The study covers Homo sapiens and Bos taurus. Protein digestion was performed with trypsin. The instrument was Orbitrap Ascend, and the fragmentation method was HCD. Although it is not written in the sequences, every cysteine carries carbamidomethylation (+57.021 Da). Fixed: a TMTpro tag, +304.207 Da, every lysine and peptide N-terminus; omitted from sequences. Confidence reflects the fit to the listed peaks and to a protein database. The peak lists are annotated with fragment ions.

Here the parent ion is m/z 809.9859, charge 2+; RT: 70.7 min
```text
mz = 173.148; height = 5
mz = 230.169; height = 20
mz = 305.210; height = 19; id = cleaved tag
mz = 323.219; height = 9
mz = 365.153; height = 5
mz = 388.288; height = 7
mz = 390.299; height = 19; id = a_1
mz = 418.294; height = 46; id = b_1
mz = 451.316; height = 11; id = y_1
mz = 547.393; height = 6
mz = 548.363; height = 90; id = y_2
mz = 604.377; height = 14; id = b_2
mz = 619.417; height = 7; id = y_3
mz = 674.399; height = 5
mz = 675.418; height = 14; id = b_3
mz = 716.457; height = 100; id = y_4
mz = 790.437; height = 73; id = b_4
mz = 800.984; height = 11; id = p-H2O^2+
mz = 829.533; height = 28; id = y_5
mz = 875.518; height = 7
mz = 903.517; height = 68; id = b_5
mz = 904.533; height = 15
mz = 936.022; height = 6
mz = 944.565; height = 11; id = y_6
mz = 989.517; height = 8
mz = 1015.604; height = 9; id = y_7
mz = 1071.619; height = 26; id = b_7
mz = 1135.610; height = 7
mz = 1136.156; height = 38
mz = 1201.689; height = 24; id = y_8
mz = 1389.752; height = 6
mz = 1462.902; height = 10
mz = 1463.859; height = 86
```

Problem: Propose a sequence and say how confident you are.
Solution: {"IWADIPAPK": "confident"}

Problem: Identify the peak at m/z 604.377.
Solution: The peak at m/z 604.377 is b_2: the first 2 residues (IW), charge 1+.